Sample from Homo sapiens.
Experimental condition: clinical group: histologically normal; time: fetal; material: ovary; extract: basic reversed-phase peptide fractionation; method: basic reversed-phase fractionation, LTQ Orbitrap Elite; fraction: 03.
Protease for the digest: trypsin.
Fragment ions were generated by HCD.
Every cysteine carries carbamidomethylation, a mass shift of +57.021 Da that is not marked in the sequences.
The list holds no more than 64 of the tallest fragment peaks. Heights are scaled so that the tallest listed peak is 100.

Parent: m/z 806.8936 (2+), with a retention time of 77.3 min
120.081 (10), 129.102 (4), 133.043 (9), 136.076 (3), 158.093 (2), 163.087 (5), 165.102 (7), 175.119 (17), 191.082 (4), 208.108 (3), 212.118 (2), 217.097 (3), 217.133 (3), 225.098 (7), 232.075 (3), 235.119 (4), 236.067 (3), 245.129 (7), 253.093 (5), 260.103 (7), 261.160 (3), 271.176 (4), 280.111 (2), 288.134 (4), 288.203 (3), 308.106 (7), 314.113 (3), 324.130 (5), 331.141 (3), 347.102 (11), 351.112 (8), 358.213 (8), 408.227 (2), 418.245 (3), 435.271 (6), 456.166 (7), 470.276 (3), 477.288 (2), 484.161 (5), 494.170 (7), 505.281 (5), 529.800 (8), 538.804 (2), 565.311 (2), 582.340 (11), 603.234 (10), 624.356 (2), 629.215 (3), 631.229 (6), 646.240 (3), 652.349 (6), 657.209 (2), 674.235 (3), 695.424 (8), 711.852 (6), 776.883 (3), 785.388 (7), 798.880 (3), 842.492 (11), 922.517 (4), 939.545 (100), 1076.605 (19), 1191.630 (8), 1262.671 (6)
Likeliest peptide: (carb)-FCADHPFLFFIR - 99%
Calculated monoisotopic mass: 1611.7657 Da | Precursor neutral mass: 1611.773 Da | Order taken from the database: none
Identified fragments:
939.545 y7
1076.605 y8
175.119 y1
842.492 y6
582.340 y4
347.102 CAD internal
120.081 immonium F
133.043 immonium C(cam)
695.424 y5
358.213 PFL internal
351.112 b2
1191.630 y9
245.129 PF internal
225.098 DH-CO internal
1262.671 y10
435.271 y3
652.349 PFLFF internal
711.852 y11++
163.087 a1
505.281 PFLF internal
484.161 CADH internal
324.130 ADH internal
253.093 DH internal
191.082 b1
922.517 y7-NH3
271.176 y2-NH3
235.119 HP internal
470.276 y7++
646.240 a5
288.203 y2
674.235 b5
217.133 PF-CO internal
418.245 y3-NH3
261.160 FL internal
232.075 CA internal
538.804 y8++
158.093 y1-NH3
408.227 FLF internal
565.311 y4-NH3